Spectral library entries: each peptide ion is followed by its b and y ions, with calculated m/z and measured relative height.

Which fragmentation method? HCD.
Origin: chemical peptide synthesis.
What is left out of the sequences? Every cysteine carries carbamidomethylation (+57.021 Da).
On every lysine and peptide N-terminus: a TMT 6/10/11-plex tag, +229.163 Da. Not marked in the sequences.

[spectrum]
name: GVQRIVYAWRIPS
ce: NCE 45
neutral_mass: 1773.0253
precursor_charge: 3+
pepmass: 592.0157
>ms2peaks
Mz 203.1026 Int 100 "y2"
Mz 287.1917 Int 27 "b1"
Mz 316.1867 Int 5 "y3"
Mz 335.7135 Int 36 "b4^2+"
Mz 386.2601 Int 79 "b2"
Mz 392.2556 Int 10 "b5^2+"
Mz 441.7898 Int 18 "b6^2+"
Mz 472.2878 Int 8 "y4"
Mz 496.2716 Int 2 "y8^2+"
Mz 514.3187 Int 30 "b3"
Mz 523.3214 Int 33 "b7^2+"
Mz 558.8400 Int 40 "b8^2+"
Mz 651.8796 Int 19 "b9^2+"
Mz 658.3671 Int 13 "y5"
Mz 670.4198 Int 3 "b4"
Mz 729.4042 Int 19 "y6"
Mz 882.5723 Int 2 "b6"
Mz 892.4676 Int 19 "y7"
Mz 991.5359 Int 11 "y8"
Mz 1045.6356 Int 2 "b7"
Mz 1104.6200 Int 5 "y9"
Mz 1116.6727 Int 6 "b8"
Mz 1260.7212 Int 2 "y10"
Mz 1302.7520 Int 2 "b9"

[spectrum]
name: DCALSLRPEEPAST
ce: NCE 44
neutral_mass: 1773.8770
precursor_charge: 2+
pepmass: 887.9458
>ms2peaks
Mz 120.0655 Int 8 "y1"
Mz 207.0975 Int 14 "y2"
Mz 345.1971 Int 100 "b1"
Mz 375.1874 Int 22 "y4"
Mz 504.2300 Int 9 "y5"
Mz 505.2278 Int 59 "b2"
Mz 523.2867 Int 8 "b7^2+"
Mz 571.8131 Int 1 "b8^2+"
Mz 576.2649 Int 72 "b3"
Mz 636.3344 Int 8 "b9^2+"
Mz 689.3490 Int 49 "b4"
Mz 700.8557 Int 4 "b10^2+"
Mz 730.3254 Int 4 "y7"
Mz 749.3821 Int 5 "b11^2+"
Mz 776.3810 Int 44 "b5"
Mz 784.9006 Int 1 "b12^2+"
Mz 828.4167 Int 2 "b13^2+"
Mz 886.4265 Int 1 "y8"
Mz 889.4651 Int 9 "b6"
Mz 999.5106 Int 2 "y9"
Mz 1086.5426 Int 5 "y10"
Mz 1199.6266 Int 3 "y11"
Mz 1270.6637 Int 2 "y12"
Mz 1271.6615 Int 2 "b9"
Mz 1430.6945 Int 6 "y13"

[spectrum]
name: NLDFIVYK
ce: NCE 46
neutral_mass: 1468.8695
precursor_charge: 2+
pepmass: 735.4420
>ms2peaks
Mz 344.2131 Int 42 "b1"
Mz 376.2757 Int 19 "y1"
Mz 457.2972 Int 12 "b2"
Mz 539.3391 Int 20 "y2"
Mz 572.3242 Int 100 "b3"
Mz 638.4075 Int 10 "y3"
Mz 719.3926 Int 34 "b4"
Mz 751.4915 Int 2 "y4"
Mz 832.4766 Int 12 "b5"
Mz 898.5599 Int 2 "y5"
Mz 931.5450 Int 2 "b6"

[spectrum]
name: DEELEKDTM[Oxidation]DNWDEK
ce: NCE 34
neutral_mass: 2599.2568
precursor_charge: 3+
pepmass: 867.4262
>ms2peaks
Mz 345.1971 Int 35 "b1"
Mz 376.2757 Int 42 "y1"
Mz 474.2397 Int 19 "b2"
Mz 505.3183 Int 88 "y2"
Mz 601.8371 Int 19 "b6^2+"
Mz 603.2823 Int 31 "b3"
Mz 620.3453 Int 31 "y3"
Mz 659.3505 Int 100 "b7^2+"
Mz 709.8744 Int 12 "b8^2+"
Mz 716.3664 Int 15 "b4"
Mz 806.4246 Int 15 "y4"
Mz 840.9056 Int 12 "b10^2+"
Mz 845.4090 Int 31 "b5"
Mz 897.9270 Int 4 "b11^2+"
Mz 920.4675 Int 42 "y5"
Mz 1048.4801 Int 8 "b13^2+"

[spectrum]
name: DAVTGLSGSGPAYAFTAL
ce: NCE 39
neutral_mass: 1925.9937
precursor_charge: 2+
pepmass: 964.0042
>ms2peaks
Mz 132.1019 Int 9 "y1"
Mz 345.1971 Int 51 "b1"
Mz 416.2343 Int 54 "b2"
Mz 515.3027 Int 88 "b3"
Mz 616.3503 Int 47 "b4"
Mz 673.3718 Int 94 "b5"
Mz 786.4559 Int 100 "b6"
Mz 873.4879 Int 50 "b7"
Mz 930.5094 Int 21 "b8"
Mz 1017.5414 Int 57 "b9"
Mz 1074.5629 Int 88 "b10"
Mz 1242.6527 Int 32 "b12"

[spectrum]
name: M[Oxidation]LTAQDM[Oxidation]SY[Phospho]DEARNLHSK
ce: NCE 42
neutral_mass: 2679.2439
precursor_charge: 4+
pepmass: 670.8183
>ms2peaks
Mz 300.6870 Int 11 "y3^2+"
Mz 376.2757 Int 33 "y1"
Mz 377.2056 Int 40 "b1"
Mz 463.3078 Int 100 "y2"
Mz 490.2897 Int 34 "b2"
Mz 492.3010 Int 8 "y6^2+"
Mz 527.8196 Int 35 "y7^2+"
Mz 591.3373 Int 49 "b3"
Mz 592.3409 Int 49 "y8^2+"
Mz 600.3667 Int 39 "y3"
Mz 649.8544 Int 39 "y9^2+"
Mz 662.3745 Int 32 "b4"
Mz 771.3692 Int 19 "y10^2+"
Mz 790.4330 Int 9 "b5"
Mz 814.8852 Int 28 "y11^2+"
Mz 827.4937 Int 8 "y5"
Mz 905.4600 Int 13 "b6"

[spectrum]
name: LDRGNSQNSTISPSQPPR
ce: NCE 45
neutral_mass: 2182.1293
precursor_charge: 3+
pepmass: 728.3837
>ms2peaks
Mz 175.1190 Int 53 "y1"
Mz 272.1717 Int 18 "y2"
Mz 307.6948 Int 7 "b3^2+"
Mz 336.2055 Int 3 "b4^2+"
Mz 341.1876 Int 11 "y6^2+"
Mz 343.2543 Int 18 "b1"
Mz 369.2245 Int 77 "y3"
Mz 384.7036 Int 5 "y7^2+"
Mz 393.2270 Int 8 "b5^2+"
Mz 436.7430 Int 7 "b6^2+"
Mz 458.2812 Int 41 "b2"
Mz 491.7694 Int 3 "y9^2+"
Mz 497.2831 Int 12 "y4"
Mz 500.7723 Int 18 "b7^2+"
Mz 535.2855 Int 7 "y10^2+"
Mz 557.7938 Int 38 "b8^2+"
Mz 584.3151 Int 25 "y5"
Mz 592.3069 Int 16 "y11^2+"
Mz 601.3098 Int 33 "b9^2+"
Mz 614.3823 Int 5 "b3"
Mz 651.8336 Int 40 "b10^2+"
Mz 671.4038 Int 5 "b4"
Mz 681.3679 Int 73 "y6"
Mz 708.3757 Int 15 "b11^2+"
Mz 751.8917 Int 14 "b12^2+"
Mz 768.3999 Int 100 "y7"
Mz 785.4467 Int 5 "b5"
Mz 872.4788 Int 8 "b6"
Mz 881.4839 Int 34 "y8"
Mz 956.4897 Int 3 "b16^2+"
Mz 982.5316 Int 21 "y9"
Mz 1000.5374 Int 11 "b7"
Mz 1005.0161 Int 3 "b17^2+"
Mz 1069.5636 Int 22 "y10"
Mz 1114.5802 Int 8 "b8"
Mz 1183.6066 Int 15 "y11"
Mz 1201.6123 Int 5 "b9"
Mz 1302.6599 Int 10 "b10"
Mz 1311.6652 Int 4 "y12"
Mz 1398.6971 Int 4 "y13"
Mz 1415.7440 Int 1 "b11"
Mz 1502.7760 Int 3 "b12"
Mz 1569.7616 Int 3 "y15"

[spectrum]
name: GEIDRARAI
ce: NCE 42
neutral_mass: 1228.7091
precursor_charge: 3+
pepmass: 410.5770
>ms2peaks
Mz 132.1019 Int 13 "y1"
Mz 203.1390 Int 6 "y2"
Mz 287.1917 Int 36 "b1"
Mz 293.6928 Int 10 "y5^2+"
Mz 351.2063 Int 11 "y6^2+"
Mz 359.2401 Int 7 "y3"
Mz 400.7268 Int 11 "b5^2+"
Mz 407.7483 Int 3 "y7^2+"
Mz 416.2343 Int 100 "b2"
Mz 430.2773 Int 18 "y4"
Mz 436.2454 Int 7 "b6^2+"
Mz 529.3184 Int 12 "b3"
Mz 644.3453 Int 14 "b4"
Mz 871.4835 Int 2 "b6"